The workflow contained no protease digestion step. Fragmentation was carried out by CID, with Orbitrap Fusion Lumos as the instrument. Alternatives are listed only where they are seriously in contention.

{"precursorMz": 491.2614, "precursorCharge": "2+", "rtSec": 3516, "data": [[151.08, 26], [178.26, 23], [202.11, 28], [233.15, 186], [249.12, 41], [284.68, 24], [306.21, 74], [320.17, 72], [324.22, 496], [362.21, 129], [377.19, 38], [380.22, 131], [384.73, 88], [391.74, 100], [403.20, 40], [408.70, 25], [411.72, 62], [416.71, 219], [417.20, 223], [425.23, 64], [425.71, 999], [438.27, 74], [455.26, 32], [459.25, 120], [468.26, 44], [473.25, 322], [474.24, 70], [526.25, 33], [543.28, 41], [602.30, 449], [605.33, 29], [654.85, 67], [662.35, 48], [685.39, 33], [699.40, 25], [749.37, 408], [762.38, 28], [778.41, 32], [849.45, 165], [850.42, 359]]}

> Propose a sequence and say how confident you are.
1. RYGPQFTL	0.99

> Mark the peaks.
425.71	b7++
602.30	b5
749.37	b6
850.42	b7
417.20	b7-NH3++
416.71	b7-H2O++
233.15	y2
380.22	y3
362.21	y3-H2O
320.17	b2
474.24	b4
662.35	y6
249.12	internal FT
377.19	b3
605.33	y5
Apparently also in the isolation window: LPVQPENAL, charge 2, m/z 490.77; its peaks: b4 438.27, y5 543.28, b7 778.41, b8 849.45